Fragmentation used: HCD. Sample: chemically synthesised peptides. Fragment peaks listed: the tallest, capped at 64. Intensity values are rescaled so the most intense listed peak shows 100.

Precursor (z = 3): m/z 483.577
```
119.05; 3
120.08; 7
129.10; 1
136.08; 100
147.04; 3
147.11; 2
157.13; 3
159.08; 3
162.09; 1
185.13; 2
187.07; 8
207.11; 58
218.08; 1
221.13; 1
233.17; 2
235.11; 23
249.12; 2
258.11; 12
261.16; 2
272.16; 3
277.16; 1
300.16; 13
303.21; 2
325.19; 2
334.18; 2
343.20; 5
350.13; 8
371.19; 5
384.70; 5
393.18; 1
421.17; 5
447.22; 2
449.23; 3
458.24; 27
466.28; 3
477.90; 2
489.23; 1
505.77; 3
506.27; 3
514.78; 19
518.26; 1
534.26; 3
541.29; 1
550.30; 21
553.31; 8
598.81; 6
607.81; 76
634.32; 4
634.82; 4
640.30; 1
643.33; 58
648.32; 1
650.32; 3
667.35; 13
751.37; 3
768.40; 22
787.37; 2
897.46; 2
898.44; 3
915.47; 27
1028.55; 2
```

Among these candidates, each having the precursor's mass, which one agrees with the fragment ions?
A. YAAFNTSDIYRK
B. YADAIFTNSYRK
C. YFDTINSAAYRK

B (YADAIFTNSYRK). A count of matched b and y ions gives 6 for A, 20 for B and 5 for C.

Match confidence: 99%
Fragment annotation:
120.08	imm(F)
129.10	y1-H2O
136.08	imm(Y)
147.11	y1
157.13	internal-AI-CO
159.08	internal-AD-CO
185.13	internal-AI
187.07	internal-AD
207.11	a2
221.13	internal-FT-CO
233.17	internal-IF-CO
235.11	b2
249.12	internal-FT
258.11	internal-ADA
261.16	internal-IF
277.16	y4^2+
300.16	internal-DAI
303.21	y2
334.18	y5^2+
350.13	b3
371.19	internal-ADAI
384.70	y6^2+
393.18	a4
421.17	b4
447.22	internal-DAIF
449.23	y7-H2O^2+
458.24	y7^2+
466.28	y3
477.90	parent-NH3^3+
505.77	y8-H2O^2+
506.27	y8-NH3^2+
514.78	y8^2+
534.26	b5
541.29	y9-H2O^2+
550.30	y9^2+
553.31	y4
598.81	y10-H2O^2+
607.81	y10^2+
634.32	y11-H2O^2+
634.82	y11-NH3^2+
643.33	y11^2+
650.32	y5-NH3
667.35	y5
751.37	y6-NH3
768.40	y6
897.46	y7-H2O
898.44	y7-NH3
915.47	y7
1028.55	y8